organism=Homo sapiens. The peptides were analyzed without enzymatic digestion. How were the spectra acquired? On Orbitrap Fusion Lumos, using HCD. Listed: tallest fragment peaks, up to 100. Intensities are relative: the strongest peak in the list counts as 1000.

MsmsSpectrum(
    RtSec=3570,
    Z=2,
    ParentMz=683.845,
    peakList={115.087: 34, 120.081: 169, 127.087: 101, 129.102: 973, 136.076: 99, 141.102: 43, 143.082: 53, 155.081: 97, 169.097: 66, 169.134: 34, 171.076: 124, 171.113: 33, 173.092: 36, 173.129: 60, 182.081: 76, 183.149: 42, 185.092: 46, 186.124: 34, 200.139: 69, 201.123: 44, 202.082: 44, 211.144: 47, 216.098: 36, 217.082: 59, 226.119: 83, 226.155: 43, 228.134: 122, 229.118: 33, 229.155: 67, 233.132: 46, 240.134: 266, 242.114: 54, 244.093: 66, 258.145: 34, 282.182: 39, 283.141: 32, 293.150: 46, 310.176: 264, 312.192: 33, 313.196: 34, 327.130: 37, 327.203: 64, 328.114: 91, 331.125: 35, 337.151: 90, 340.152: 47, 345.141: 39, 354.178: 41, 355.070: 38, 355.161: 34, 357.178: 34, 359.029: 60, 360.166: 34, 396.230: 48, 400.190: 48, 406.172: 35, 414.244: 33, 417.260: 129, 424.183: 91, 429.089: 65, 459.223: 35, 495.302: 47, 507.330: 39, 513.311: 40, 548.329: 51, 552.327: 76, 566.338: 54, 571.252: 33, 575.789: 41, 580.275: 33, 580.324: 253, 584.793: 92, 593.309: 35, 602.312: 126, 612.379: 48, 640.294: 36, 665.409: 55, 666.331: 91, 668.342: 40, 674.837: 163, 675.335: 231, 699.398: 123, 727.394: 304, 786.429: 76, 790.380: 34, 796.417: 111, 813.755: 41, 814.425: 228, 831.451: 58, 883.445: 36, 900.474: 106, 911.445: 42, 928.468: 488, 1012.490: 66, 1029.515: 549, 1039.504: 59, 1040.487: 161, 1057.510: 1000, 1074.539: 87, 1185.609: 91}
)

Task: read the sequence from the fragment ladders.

Taking the precursor at m/z 683.845 with its charge of 2+, we get a neutral mass of 1365.675 Da.

y ladder, starting at 19.018 for water plus a proton, read from the C-terminus:
y1 182.081: +163.063 = Y
y2 310.176: +128.095 = K
y? 640.294: +330.118 = an unresolved gap
Gap from the last y ion to MH+: 726.39 = an unresolved gap

b series (read from the N-terminus; start 1.007, a proton):
b? 417.260: +416.253 = an unresolved gap
b? 580.324: +163.064 = Y
b? 727.394: +147.070 = F
b? 814.425: +87.031 = S
b? 928.468: +114.043 = N
b? 1057.510: +129.042 = E
b? 1185.609: +128.099 = K
Subtract the last b ion from the whole peptide (MH+, less water): 163.06 = Y

These steps get as far as [416.253]YFSNEKY, leaving the gaps open.

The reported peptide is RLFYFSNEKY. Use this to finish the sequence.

416.253 Da is RLF, whose residues add up to 416.254.
Its calculated mass is 1365.672 Da, and the precursor gives 1365.675.

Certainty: 99%
Peaks accounted for: [(182.081, "y1"), (310.176, "y2"), (640.294, "y5"), (417.260, "b3"), (580.324, "b4"), (727.394, "b5"), (814.425, "b6"), (928.468, "b7"), (1057.510, "b8"), (1185.609, "b9"), (593.309, "b9++"), (293.150, "y2-NH3"), (796.417, "b6-H2O"), (911.445, "b7-NH3"), (1039.504, "b8-H2O"), (1040.487, "b8-NH3"), (584.793, "b9-NH3++"), (552.327, "a4"), (699.398, "a5"), (786.429, "a6"), (900.474, "a7"), (1029.515, "a8"), (674.837, "p-H2O++"), (675.335, "p-NH3++"), (202.082, "internal-SN"), (216.098, "internal-NE-CO"), (240.134, "internal-EK-H2O"), (244.093, "internal-NE"), (258.145, "internal-EK"), (331.125, "internal-SNE"), (459.223, "internal-SNEK"), (120.081, "imm F"), (136.076, "imm Y")]